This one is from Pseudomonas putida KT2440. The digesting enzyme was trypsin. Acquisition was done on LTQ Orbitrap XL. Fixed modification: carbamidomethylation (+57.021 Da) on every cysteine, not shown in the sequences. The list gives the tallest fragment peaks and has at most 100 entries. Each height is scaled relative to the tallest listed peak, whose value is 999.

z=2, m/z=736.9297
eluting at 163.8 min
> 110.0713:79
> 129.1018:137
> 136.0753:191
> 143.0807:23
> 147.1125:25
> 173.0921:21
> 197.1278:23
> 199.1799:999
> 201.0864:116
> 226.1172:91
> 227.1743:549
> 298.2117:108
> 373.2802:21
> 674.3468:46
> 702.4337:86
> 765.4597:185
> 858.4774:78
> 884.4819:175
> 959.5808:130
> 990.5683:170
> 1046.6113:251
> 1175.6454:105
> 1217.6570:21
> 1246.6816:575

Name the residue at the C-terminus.
Lysine, written K.

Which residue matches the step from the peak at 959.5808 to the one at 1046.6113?
Delta = 87.0305; match: serine (S) (residue mass 87.0320).

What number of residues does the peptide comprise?
The peptide has 14 residues.

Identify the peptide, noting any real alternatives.
IIAESGSITEVLIK
How sure: 99%
Close rivals: -

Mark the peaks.
y1 (147.1125) | y3 (373.2802) | y6 (702.4337) | y9 (959.5808) | y10 (1046.6113) | y11 (1175.6454) | y12 (1246.6816) | b2 (227.1743) | b3 (298.2117) | y1-H2O (129.1018) | a2 (199.1799) | internal AE-CO (173.0921) | internal AE (201.0864)

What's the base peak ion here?
Assignment for m/z 199.1799: a2, i.e. the first 2 residues (II), charge 1+, minus CO.

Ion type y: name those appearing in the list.
y1, y3, y6, y9, y10, y11 and y12.